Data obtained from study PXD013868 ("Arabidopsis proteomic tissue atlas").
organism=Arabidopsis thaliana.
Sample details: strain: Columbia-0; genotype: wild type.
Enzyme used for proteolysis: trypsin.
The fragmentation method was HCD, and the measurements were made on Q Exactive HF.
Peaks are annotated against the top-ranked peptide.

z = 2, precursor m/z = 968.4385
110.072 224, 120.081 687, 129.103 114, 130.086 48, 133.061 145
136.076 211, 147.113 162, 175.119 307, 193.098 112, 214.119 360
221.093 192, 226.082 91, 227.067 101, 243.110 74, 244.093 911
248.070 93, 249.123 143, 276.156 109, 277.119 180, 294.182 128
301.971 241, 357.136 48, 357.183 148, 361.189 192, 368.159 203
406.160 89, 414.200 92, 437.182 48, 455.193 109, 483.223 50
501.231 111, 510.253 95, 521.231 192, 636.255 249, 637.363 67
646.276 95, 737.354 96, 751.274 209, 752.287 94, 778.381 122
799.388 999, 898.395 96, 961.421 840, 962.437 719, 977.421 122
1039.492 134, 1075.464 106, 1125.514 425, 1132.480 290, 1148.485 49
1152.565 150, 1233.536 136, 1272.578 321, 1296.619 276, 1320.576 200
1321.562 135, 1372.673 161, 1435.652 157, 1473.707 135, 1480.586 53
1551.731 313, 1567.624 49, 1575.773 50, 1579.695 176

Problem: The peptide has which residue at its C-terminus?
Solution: Arginine, symbol R.

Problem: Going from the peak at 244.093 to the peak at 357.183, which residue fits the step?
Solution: A gap of 113.090 fits leucine or isoleucine (L/I), residue mass 113.084.

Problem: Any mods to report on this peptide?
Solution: The answer is no.

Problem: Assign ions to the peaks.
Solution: 110.072 (H immonium), 120.081 (F immonium), 136.076 (Y immonium), 175.119 (y1+), 226.082 (b2-H2O+), 227.067 (b2-NH3+), 244.093 (b2+), 357.183 (b3+), 414.200 (b4+), 455.193 (int(GSYF)), 483.223 (b5-H2O+), 501.231 (b5+), 646.276 (b6-H2O+), 799.388 (y7+), 962.437 (y8+), 1125.514 (y9+), 1272.578 (y10+), 1321.562 (b11+), 1435.652 (y11+), 1579.695 (y13+)

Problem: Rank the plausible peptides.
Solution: {"DQIGSYFYYPSTAMHR": 0.99}

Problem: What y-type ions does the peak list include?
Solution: y1, y7, y8, y9, y10, y11 and y13.

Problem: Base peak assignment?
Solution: The peak at m/z 799.388 is assigned to y7+, which represents the last 7 residues (PSTAMHR), charge 1+.